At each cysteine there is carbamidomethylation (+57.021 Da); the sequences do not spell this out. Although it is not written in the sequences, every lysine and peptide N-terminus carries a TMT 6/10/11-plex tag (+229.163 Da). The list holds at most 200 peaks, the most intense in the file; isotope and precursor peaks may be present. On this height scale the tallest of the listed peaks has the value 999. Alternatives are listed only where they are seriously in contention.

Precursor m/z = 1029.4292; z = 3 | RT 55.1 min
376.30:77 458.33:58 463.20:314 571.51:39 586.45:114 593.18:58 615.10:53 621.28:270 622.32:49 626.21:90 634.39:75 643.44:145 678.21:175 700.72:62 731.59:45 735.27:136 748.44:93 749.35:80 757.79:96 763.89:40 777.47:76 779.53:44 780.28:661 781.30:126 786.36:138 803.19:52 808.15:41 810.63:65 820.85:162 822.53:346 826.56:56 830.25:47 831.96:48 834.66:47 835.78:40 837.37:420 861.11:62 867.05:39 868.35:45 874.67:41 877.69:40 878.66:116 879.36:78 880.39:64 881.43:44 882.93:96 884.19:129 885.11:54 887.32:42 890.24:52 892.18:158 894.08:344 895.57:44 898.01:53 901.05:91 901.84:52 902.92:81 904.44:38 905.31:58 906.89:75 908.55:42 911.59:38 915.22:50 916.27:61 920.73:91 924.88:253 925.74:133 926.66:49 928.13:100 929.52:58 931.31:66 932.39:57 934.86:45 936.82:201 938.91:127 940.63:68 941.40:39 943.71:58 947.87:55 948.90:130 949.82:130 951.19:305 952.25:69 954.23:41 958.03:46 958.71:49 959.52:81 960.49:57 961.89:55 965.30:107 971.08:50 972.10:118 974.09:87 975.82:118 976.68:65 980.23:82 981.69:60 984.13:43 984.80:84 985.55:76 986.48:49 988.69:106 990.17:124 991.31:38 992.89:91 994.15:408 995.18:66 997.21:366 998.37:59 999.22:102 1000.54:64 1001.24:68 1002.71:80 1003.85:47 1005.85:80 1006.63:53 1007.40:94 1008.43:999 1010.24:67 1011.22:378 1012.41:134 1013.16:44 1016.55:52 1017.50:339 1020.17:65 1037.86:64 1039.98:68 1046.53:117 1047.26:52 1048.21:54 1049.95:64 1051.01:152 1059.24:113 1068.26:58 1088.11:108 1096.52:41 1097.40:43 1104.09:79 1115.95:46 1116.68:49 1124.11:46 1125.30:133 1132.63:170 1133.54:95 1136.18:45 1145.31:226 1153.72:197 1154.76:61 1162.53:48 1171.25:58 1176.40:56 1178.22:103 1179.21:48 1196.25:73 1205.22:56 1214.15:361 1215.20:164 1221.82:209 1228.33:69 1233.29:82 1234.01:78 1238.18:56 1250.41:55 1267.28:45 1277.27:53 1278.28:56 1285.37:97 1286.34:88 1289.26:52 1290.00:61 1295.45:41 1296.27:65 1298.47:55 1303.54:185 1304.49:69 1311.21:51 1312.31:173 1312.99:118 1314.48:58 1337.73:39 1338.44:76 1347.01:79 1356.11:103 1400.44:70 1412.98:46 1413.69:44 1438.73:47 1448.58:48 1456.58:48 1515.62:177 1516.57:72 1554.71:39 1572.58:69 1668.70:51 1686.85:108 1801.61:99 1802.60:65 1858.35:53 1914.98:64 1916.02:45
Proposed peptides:
1) GGGGYGGSGDGYN(-17.03)GFGNDGGYGGGGPGYSGGSR, medium, 65%
2) GGGGYGGSGDGYNGFGN(-17.03)DGGYGGGGPGYSGGSR, very low, 5%
3) other, very low, 30%
Precursor neutral mass: 3085.266 Da
Peaks accounted for (best match):
ion	m/z
y5	463.20
y6	626.21
y8	780.28
y9	837.37
y10	894.08
y11	951.19
y12	1008.43
y13^2	586.45
y15	1285.37
y15^2	643.44
y17^2	757.79
y18^2	786.36
y21^2	936.82
y28^2	1233.29
b4	458.33
b5	621.28
b6	678.21
b7	735.27
b8	822.53
b9	879.36
b10	994.15
b15	1515.62
b16	1572.58
b18	1801.61
b24^2	1125.30
b28^2	1312.99
b29^2	1356.11
b23-H2O^2	1088.11
b28-H2O^2	1303.54
b5 isotope	622.32
y8 isotope	781.30
y11 isotope	952.25
b10 isotope	995.18
y15 isotope	1286.34
b15 isotope	1516.57
b18 isotope	1802.60

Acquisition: Sample: Homo sapiens. Experimental condition: run type: fraction series; material: hiPSC-derived pancreatic endocrine cells and adult pancreatic islets (mixed in TMT pool); extract: basic pH reversed-phase peptide fraction. The digest was prepared with trypsin. The spectra come from Orbitrap Fusion, and fragmentation was by CID. Fragment m/z values are accurate only to about 0.5.